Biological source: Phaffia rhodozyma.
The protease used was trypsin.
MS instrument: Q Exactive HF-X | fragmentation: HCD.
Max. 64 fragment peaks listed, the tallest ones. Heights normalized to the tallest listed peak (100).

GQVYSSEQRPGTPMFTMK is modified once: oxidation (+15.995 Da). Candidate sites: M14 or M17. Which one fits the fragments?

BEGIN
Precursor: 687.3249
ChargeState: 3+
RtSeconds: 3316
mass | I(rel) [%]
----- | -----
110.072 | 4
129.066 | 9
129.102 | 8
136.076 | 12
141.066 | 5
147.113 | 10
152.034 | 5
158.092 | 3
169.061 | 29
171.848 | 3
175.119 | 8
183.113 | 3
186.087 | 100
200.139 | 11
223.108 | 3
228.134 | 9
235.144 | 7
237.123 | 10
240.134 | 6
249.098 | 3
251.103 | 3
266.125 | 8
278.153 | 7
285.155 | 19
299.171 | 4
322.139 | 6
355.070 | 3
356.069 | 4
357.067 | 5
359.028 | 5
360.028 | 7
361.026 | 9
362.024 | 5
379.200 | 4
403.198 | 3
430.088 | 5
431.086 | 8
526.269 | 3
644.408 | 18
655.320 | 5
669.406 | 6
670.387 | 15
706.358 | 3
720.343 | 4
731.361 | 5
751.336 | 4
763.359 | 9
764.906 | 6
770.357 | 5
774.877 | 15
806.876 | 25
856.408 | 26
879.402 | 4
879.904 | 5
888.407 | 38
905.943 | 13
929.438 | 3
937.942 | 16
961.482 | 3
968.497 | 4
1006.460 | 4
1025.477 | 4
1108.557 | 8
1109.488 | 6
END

The site turns out to be M14: GQVYSSEQRPGTPM[Oxidation]FTMK. The ions y2 at 278.153, y3 at 379.200 and y4 at 526.269 fit M14 and not M17.

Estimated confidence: very high
Fragment matches: 147.113 is y1, 278.153 is y2, 379.200 is y3, 526.269 is y4, 770.357 is y6, 1025.477 is y9, 655.320 is y11(2+), 763.359 is y13(2+), 806.876 is y14(2+), 888.407 is y15(2+), 937.942 is y16(2+), 186.087 is b2, 285.155 is b3, 129.102 is y1-18, 706.358 is y6-64, 961.482 is y9-64, 731.361 is y13-64(2+), 774.877 is y14-64(2+), 856.408 is y15-64(2+), 879.402 is y15-18(2+), 905.943 is y16-64(2+), 169.061 is b2-17, 158.092 is a2, 200.139 is internal QV-28, 223.108 is internal YS-28, 228.134 is internal QV, 251.103 is internal YS, 136.076 is immonium Y, 879.904 is y15-18(2+)+i